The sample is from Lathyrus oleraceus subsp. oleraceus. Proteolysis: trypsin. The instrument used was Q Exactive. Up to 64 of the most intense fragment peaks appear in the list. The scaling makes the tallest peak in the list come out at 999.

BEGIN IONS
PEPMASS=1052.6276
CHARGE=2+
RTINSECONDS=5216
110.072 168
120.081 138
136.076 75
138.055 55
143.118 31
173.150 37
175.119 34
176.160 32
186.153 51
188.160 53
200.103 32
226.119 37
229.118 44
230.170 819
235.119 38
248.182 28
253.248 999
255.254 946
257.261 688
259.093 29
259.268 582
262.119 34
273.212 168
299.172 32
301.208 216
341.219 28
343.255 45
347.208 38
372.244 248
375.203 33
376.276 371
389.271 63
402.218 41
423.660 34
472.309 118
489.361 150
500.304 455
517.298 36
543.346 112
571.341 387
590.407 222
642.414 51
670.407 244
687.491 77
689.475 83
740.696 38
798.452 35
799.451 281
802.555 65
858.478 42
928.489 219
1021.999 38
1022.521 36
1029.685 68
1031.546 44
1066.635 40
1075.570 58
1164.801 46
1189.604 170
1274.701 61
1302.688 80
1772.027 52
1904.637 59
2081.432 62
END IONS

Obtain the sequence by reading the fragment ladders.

The precursor is at m/z 1052.6276, its charge is 2+, and its neutral mass is 2103.241 Da.

y ladder, read from the C-terminal end, beginning with water plus a proton (19.018):
y1 376.276: +357.258 = K(+229.16)
y2 489.361: +113.085 = L/I
y3 590.407: +101.046 = T
y4 689.475: +99.068 = V
y5 802.555: +113.080 = L/I
y? 1029.685: +227.130 = a gap consistent with A + R, or L/I + N, or Q + V
MH+ minus the last y ion: 1074.56 = an unassigned stretch

b-ion series, N-terminus onward, starting at 1.007 (a proton):
b1 301.208: +300.201 = A with the terminal +229.16
b2 372.244: +71.036 = A
b3 500.304: +128.060 = Q
b4 571.341: +71.037 = A
b5 670.407: +99.066 = V
b6 799.451: +129.044 = E
b7 928.489: +129.038 = E
b8 1075.570: +147.081 = F
b? 1189.604: +114.034 = a mass that would fit N, or G + G
b? 1302.688: +113.084 = L/I

Together the steps give [TMT6plex]-AAQAVEEF[114.034 Da]LLVTLK[TMT6plex], with each open stretch written as its mass. Any L could be I.

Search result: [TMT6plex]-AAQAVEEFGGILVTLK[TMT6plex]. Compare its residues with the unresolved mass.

- GG: calculated 114.043, observed 114.034
Calculated mass 2103.235 Da; observed 2103.241 Da.

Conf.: near certain
Peaks accounted for:
  120.081 immonium F
  230.170 tag ion
  262.119 internal-FGG
  273.212 a1
  299.172 internal-QAV
  301.208 b1
  341.219 internal-GGIL
  372.244 b2
  375.203 internal-FGGI
  376.276 y1
  472.309 a3
  489.361 y2
  500.304 b3
  543.346 a4
  571.341 b4
  590.407 y3
  642.414 a5
  670.407 b5
  689.475 y4
  799.451 b6
  802.555 y5
  928.489 b7
  1029.685 y8
  1075.570 b8
  1189.604 b10
  1274.701 a11
  1302.688 b11